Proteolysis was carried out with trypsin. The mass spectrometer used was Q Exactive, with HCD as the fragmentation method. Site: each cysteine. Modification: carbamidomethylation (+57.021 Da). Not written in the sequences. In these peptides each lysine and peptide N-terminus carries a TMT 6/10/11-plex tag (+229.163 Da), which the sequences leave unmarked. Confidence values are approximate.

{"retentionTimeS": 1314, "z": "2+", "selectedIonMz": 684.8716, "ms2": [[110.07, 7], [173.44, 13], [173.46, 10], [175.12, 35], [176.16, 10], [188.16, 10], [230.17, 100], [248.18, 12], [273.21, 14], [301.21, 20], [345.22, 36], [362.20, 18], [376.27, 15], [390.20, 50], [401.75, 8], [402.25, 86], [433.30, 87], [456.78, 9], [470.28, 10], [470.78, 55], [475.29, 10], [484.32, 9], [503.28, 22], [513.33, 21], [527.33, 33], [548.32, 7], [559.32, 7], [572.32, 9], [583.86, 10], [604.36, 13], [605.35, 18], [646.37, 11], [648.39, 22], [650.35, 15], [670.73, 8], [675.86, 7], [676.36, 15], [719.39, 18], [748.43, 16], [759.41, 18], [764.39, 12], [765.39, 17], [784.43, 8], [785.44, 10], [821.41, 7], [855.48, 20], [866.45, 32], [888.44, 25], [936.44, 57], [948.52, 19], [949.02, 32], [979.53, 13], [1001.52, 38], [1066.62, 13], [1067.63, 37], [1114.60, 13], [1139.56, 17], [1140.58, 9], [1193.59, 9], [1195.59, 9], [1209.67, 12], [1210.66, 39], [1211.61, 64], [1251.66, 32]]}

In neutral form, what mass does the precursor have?
The calculation (m/z − 1.00728) × 2 returns 1367.729 Da.

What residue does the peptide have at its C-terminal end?
Lysine [K].

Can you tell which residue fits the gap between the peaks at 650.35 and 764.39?
Taking the difference yields 114.04, in agreement with asparagine (N), residue mass 114.04.

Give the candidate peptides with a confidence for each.
CIFNGN(deam)GK
Estimated probability: 0.99

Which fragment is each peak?
whole tag = 230.17, a1 = 362.20, y1 = 376.27, b1 = 390.20, y2 = 433.30, a2 = 475.29, b2 = 503.28, y3 = 548.32, y4 = 605.35, b3 = 650.35, p-H2O++ = 675.86, p-NH3++ = 676.36, y5 = 719.39, b4 = 764.39, b5 = 821.41, y6 = 866.45, b6 = 936.44, y7 = 979.53